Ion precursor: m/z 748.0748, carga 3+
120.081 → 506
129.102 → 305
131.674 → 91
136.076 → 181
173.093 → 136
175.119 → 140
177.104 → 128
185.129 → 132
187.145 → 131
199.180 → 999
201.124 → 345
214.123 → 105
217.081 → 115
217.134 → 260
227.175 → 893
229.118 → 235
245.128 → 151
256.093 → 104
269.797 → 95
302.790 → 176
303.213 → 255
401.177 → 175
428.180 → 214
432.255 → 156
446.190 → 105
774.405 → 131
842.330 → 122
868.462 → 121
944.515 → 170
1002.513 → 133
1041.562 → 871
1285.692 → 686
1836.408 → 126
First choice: ILIATGSEATPFPGLNIDEKR
Probability correct: 0.90
Mods: none; Theoretical neutral mass: 2241.2005 Da; Error: +0.9 ppm; Matched intensity: 73%; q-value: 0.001; Precursor neutral mass: 2241.203 Da; Peptide ends: one end was not made by the enzyme
Fragment assignments:
* 199.180 = a2
* 227.175 = b2
* 1041.562 = y9
* 1285.692 = y11
* 120.081 = imm(F)
* 201.124 = ID-CO internal
* 217.134 = PF-CO internal
* 303.213 = y2
* 229.118 = ID internal
* 944.515 = y8
* 432.255 = y3
* 245.128 = PF internal
* 175.119 = y1
* 173.093 = AT internal
* 185.129 = IA internal
* 774.405 = y6
* 217.081 = SE internal

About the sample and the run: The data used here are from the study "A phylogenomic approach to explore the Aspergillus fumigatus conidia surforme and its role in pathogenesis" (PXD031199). Recorded for this sample: material: conidial surface peptides (trypsin shaving); medium: potato dextrose agar. Digestion was done with trypsin. Spectra were acquired on Q Exactive HF.